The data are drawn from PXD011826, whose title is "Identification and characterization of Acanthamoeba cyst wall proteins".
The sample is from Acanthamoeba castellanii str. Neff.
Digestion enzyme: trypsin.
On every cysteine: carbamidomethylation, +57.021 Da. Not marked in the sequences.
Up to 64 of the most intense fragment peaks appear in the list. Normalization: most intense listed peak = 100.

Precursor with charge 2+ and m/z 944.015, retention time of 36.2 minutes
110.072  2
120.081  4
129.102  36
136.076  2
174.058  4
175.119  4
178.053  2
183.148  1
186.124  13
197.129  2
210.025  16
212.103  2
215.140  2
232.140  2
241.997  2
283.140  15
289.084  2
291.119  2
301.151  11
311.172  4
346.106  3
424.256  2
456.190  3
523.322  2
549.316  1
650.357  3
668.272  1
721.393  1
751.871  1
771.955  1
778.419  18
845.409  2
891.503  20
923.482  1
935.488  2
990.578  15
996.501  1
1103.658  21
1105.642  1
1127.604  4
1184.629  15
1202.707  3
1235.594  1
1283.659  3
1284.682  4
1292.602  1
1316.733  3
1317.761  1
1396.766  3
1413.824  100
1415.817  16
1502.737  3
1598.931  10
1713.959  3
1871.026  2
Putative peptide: (+42.01)-MDGKPNVLVLGATGFIGR
Estimated confidence: 99%
Bond coverage: 14 of 17; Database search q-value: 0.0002; Residues whose order the peaks leave open: P5-N6, G14-I16
Fragment annotation: Imm-F (120.08), b1 (174.06), y1 (175.12), int. GK (186.12), int. PN (212.10), y2 (232.14), b2 (289.08), int. DGK (301.15), int. PNV (311.17), b3 (346.11), int. PNVL (424.26), b4-H2O (456.19), int. PNVLV (523.32), y5 (549.32), y6 (650.36), b6-NH3 (668.27), y7 (721.39), y8 (778.42), y9 (891.50), prec-NH3++ (935.49), y10 (990.58), b9 (996.50), y11 (1103.66), y12 (1202.71), y14 (1413.82), y16 (1598.93), y17 (1713.96)